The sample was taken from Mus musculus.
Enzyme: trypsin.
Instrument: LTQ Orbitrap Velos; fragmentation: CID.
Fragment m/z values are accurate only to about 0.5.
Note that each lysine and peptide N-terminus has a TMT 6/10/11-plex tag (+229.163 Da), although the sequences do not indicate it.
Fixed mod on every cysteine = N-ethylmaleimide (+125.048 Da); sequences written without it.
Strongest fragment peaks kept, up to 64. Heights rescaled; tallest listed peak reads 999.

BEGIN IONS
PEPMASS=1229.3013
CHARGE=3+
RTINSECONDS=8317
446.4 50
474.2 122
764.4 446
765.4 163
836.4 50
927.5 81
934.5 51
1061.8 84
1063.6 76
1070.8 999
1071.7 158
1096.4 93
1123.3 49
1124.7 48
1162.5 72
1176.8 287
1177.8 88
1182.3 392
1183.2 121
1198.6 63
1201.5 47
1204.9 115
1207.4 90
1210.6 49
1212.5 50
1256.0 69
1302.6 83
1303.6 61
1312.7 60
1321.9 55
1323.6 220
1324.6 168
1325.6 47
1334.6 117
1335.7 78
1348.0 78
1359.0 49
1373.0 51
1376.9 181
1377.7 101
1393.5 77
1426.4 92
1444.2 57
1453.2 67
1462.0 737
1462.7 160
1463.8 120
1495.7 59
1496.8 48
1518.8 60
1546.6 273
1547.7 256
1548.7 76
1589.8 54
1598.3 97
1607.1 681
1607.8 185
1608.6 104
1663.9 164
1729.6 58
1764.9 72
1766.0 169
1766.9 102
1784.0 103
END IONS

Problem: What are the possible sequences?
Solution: {"MLPTYVCATPDGTEKGDFLALDLGGTNFR": 0.99}

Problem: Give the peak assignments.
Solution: {"764.4": "y7", "1063.6": "y10", "1323.6": "y12", "1495.7": "y14", "927.5": "y15++", "1070.8": "y18++", "1176.8": "y20++", "1376.9": "y23++", "1426.4": "y24++", "1607.1": "y27++", "474.2": "b2", "934.5": "b6", "1162.5": "b7", "1334.6": "b9", "1096.4": "b15++", "1124.7": "b16++", "1182.3": "b17++", "1462.0": "b22++", "1061.8": "y18-H2O++", "1546.6": "b11 or b24++", "1598.3": "y27-NH3++ or y27-H2O++", "765.4": "y7 isotope", "1324.6": "y12 isotope", "1335.7": "b9 isotope", "1496.8": "y14 isotope"}

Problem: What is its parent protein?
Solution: Hexokinase-2 (Hk2, O08528), residues 511 to 539.

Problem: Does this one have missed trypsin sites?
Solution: Number missed: 1, directly after K15.

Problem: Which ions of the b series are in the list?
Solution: b2, b6, b7, b9, b15, b16, b17 and b22.